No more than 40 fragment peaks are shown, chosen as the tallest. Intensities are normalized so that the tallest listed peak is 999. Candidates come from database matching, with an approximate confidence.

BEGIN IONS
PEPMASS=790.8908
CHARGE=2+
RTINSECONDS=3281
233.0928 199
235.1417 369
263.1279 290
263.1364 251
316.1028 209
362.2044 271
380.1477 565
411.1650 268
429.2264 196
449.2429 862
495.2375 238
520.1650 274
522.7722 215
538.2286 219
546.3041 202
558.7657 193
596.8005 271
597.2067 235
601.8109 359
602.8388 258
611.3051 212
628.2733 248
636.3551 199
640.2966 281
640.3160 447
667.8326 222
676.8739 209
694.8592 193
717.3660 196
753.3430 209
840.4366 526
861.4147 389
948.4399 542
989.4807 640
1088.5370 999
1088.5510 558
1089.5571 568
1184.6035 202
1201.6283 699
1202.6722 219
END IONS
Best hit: YVVSPSPMQVLMTE
Reliability: 99%
Modified residues: none | Chemical formula: C70H113N15O22S2 | Backbone bonds with an ion: 8 of 13 | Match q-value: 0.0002 | Protein's organism: Caulobacter vibrioides | Specificity: one end was not made by the enzyme
Fragment matches: 235.1417 -> a2, 263.1364 -> b2, 362.2044 -> b3, 380.1477 -> y3, 449.2429 -> b4, 861.4147 -> b8, 948.4399 -> y8, 989.4807 -> b9, 1088.5510 -> b10, 1089.5571 -> b10 M+1, 1184.6035 -> b11-NH3, 1201.6283 -> b11

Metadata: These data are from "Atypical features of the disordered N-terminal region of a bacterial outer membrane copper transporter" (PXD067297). Species: Caulobacter vibrioides NA1000. Protein digestion was performed with trypsin. Acquisition instrument: timsTOF Pro.